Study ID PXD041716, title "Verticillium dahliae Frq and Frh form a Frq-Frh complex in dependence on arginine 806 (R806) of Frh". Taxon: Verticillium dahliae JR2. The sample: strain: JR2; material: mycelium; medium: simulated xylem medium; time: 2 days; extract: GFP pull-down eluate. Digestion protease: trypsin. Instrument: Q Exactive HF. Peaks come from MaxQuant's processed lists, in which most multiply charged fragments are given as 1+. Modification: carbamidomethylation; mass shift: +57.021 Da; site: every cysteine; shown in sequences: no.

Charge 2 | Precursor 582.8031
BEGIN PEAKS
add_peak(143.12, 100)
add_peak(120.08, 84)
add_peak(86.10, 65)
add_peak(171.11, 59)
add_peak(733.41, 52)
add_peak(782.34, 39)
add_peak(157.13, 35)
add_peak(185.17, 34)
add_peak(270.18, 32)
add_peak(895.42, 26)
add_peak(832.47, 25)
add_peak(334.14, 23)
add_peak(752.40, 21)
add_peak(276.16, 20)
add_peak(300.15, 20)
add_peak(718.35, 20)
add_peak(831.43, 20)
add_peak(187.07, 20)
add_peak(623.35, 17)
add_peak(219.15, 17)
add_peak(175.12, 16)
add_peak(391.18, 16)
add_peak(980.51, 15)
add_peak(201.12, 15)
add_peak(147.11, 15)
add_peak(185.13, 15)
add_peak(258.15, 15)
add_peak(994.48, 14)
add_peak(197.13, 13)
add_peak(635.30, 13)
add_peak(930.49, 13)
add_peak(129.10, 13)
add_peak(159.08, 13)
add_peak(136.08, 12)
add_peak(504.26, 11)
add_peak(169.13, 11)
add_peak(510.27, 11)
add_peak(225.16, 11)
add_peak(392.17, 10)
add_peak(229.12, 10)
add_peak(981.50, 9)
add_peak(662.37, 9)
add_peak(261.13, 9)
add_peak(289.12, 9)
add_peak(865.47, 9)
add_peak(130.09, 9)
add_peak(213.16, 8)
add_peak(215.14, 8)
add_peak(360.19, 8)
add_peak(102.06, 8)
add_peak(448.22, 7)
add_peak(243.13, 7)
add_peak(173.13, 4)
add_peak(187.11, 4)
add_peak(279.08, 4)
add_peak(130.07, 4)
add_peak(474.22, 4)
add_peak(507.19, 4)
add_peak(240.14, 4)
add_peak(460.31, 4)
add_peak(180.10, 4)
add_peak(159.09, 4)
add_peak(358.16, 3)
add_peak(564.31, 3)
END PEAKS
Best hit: GIVIM(+15.99)MIDEK (confidence 0.98)
Modified residues: oxidation on M5; Calculated mass: 1163.5930 Da; Mass error: -1.2 ppm; Explained intensity: 46%; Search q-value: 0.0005; Observed mass: 1163.592 Da; Residues the ladder does not order: G1-I2
Marked peaks:
86.10: immonium L/I
102.06: immonium E
129.10: y1-H2O
130.09: y1-NH3
143.12: a2
147.11: y1
171.11: b2
258.15: y2-H2O
270.18: b3
276.16: y2
358.16: int IDE
360.19: int VIM(+15.99)
391.18: y3
392.17: int IM(+15.99)M
448.22: y7^2+
504.26: y4
507.19: int M(+15.99)MID
635.30: y5
718.35: y6-CH4SO
782.34: y6
831.43: y7-CH4SO
895.42: y7
930.49: y8-CH4SO